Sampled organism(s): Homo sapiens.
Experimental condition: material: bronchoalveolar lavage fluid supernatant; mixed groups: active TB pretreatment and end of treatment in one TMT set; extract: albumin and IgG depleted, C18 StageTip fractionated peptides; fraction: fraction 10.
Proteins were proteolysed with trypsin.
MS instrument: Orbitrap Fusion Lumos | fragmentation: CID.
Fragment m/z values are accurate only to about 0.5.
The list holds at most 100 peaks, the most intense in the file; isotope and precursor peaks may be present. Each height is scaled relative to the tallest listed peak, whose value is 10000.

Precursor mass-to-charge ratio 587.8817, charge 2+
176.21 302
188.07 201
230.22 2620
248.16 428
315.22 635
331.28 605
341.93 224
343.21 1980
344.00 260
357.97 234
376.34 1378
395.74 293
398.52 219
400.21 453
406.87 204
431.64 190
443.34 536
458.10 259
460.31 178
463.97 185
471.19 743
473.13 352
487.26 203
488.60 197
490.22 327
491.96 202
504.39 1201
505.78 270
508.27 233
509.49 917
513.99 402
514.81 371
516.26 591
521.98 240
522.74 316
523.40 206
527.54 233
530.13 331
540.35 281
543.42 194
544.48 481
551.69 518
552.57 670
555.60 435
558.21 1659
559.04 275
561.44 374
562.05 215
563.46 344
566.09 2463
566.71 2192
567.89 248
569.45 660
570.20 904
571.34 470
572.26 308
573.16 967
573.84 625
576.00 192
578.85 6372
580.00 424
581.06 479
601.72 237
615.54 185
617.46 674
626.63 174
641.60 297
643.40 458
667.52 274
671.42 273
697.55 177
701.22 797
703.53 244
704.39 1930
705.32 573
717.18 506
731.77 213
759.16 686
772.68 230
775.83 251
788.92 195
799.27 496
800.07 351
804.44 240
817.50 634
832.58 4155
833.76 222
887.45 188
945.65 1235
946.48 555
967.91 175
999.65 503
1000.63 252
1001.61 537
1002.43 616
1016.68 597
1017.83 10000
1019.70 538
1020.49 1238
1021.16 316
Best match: (+229.16)-LGASLQK(+229.16)
Est. probability: 99%
Runners-up: nothing close
Monoisotopic mass: 1173.7487 Da
Precursor error: +0.1 ppm
Bond coverage: 6 of 6
Source protein: Mucin-5B (MUC5B, Q9HC84)
Location: 784-790
Organism: Homo sapiens
Measured neutral mass: 1173.749 Da
Residues the ladder does not order: none
What each peak is: 315.22 = a1, 343.21 = b1, 376.34 = y1, 400.21 = b2, 443.34 = a3, 471.19 = b3, 504.39 = y2, 540.35 = b4-18, 558.21 = b4, 559.04 = b4 isotope, 578.85 = precursor-18(2+), 617.46 = y3, 671.42 = b5, 704.39 = y4, 705.32 = y4 isotope, 832.58 = y6, 833.76 = y6 isotope